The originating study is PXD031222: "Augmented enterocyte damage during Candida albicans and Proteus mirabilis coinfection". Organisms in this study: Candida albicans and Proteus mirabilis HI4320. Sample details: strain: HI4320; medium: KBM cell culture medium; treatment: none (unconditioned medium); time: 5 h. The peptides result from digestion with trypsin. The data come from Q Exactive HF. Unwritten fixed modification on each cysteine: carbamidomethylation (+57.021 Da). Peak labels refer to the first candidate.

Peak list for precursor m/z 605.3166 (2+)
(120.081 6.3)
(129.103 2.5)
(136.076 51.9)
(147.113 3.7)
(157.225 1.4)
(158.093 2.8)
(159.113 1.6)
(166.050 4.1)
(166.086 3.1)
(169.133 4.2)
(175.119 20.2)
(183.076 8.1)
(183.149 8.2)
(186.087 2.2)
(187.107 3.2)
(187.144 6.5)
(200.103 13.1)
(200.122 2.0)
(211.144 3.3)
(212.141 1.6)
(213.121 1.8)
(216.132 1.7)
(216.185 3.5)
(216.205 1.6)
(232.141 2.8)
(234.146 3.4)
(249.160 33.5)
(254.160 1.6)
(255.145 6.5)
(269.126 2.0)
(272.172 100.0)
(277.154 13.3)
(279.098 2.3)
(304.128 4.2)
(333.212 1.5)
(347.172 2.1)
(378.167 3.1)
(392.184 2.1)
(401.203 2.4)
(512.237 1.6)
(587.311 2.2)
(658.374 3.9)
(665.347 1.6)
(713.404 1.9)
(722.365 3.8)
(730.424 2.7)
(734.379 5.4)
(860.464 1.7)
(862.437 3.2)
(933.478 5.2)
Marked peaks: 175.119 = y1 +R; 272.172 = y2 +P; 587.311 = y5 +LSD; 734.379 = y6 +F; 862.437 = y7 +Q; 933.478 = y8 +A; 277.154 = b2 +YL; 158.093 = y1-NH3; 254.160 = y2-H2O; 255.145 = y2-NH3; 249.160 = a2; 200.103 = int(AQ); 347.172 = int(AQF); 120.081 = Imm-F; 136.076 = Imm-Y
Best match: YLAQFLSDPR (very strong)
PTMs: none | Molecular formula: C56H84N14O16 | Explained intensity: 72% | Bond coverage: 6 of 9